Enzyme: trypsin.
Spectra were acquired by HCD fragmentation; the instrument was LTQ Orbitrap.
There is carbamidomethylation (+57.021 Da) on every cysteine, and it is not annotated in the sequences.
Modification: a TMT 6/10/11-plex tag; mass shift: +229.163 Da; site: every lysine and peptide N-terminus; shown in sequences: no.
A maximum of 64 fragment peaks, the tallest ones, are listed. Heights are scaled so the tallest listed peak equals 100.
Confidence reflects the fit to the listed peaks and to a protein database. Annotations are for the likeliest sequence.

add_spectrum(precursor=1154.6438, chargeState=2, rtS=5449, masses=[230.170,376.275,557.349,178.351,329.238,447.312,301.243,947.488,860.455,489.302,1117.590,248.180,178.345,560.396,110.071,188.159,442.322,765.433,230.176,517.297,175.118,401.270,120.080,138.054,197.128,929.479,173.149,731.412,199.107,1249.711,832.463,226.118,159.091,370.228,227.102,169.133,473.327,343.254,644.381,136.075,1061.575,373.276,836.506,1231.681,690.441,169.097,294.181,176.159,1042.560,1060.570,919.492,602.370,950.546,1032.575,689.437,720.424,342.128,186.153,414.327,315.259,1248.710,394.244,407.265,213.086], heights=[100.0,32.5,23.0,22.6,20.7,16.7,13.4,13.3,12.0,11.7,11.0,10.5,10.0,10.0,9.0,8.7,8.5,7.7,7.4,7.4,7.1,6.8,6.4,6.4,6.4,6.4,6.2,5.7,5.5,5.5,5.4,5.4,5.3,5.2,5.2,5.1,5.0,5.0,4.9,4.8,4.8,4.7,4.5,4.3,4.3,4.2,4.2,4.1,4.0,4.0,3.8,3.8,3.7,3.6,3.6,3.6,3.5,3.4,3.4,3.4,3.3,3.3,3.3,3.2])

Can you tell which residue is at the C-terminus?
Lysine, written K.

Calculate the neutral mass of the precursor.
Neutral mass = 2 × (m/z − 1.00728) = 2307.273 Da.

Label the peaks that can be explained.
{"120.08": "F immonium", "230.17": "tag ion", "301.24": "a1", "329.24": "b1", "376.28": "y1", "414.33": "a2", "442.32": "b2", "447.31": "y2", "557.35": "b3", "560.40": "y3", "644.38": "b4", "689.44": "y4", "731.41": "b5", "832.46": "a6", "836.51": "y5", "860.46": "b6", "919.49": "a7", "929.48": "b7-H2O", "947.49": "b7", "950.55": "y6", "1032.58": "a8", "1042.56": "b8-H2O", "1060.57": "b8", "1061.58": "y7-NH3", "1117.59": "b9", "1231.68": "y9-NH3", "1248.71": "y9"}

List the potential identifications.
1) VLDSSESIGLQNFEIAK [firm, 99%]

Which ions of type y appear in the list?
y1, y2, y3, y4, y5, y6 and y9.